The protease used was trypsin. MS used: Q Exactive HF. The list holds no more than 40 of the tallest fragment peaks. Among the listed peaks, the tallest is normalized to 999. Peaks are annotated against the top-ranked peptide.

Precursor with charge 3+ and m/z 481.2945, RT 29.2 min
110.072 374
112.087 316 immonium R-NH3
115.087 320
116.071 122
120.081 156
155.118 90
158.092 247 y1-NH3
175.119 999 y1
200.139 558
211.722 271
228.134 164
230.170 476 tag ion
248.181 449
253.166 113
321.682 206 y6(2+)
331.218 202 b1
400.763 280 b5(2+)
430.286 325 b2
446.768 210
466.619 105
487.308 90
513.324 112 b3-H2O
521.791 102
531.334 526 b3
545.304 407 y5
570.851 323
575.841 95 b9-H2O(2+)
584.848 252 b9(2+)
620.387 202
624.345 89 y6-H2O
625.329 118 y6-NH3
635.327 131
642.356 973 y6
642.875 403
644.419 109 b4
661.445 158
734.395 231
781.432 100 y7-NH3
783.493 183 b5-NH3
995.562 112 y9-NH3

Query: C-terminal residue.
R, arginine.

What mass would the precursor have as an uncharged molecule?
1440.862 Da; that is (m/z − 1.00728) times 3.

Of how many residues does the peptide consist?
Residue count: 11.

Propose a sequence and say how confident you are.
(tmt)-TVTLRPPSSVR
Match probability: 99%